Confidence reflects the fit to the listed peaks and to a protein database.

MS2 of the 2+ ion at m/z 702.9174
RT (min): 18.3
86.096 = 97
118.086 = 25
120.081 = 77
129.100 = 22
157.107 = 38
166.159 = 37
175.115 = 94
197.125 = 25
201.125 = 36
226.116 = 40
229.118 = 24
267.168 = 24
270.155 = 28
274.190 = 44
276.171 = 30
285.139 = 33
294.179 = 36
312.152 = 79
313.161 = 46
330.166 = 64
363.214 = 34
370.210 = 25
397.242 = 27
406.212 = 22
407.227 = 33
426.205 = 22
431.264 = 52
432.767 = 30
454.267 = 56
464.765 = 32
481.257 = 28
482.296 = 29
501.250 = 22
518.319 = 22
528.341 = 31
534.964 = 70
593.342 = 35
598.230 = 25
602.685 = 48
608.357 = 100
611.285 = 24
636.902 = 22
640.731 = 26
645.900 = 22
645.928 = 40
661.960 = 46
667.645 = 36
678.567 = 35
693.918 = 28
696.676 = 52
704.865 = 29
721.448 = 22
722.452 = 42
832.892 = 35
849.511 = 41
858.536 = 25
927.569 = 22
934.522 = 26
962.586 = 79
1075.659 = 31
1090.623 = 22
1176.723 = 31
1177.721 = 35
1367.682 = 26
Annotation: 86.096: Imm-L/I; 201.125: a2; 229.118: b2; 312.152: b3-18; 330.166: b3; 608.357: y5; 636.902: y11-17^2; 693.918: precursor-18^2; 721.448: y6; 849.511: y7; 934.522: b8; 962.586: y8; 1075.659: y9; 1090.623: b9; 1176.723: y10; 1177.721: y10 isotope
Candidates, best first:
1. DITLLQLHRPAK: 99%
Matched intensity: 30%
Bonds covered: 8 of 11
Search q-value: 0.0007
From protein: tryptase (LOC100067932, F6UD89)
Neutral mass: 1403.820 Da
Residues the ladder does not order: D1-I2, P10-K12

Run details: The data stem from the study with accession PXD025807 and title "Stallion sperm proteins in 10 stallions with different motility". The sample was obtained from Equus caballus. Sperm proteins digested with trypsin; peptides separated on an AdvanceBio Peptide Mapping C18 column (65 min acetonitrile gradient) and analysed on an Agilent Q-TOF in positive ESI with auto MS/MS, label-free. Sample conditions: material: spermatozoa; method: reversed-phase UHPLC, positive ESI, Q-TOF, auto MS/MS, label-free. Protein digestion was performed with trypsin. Fragmentation by CID.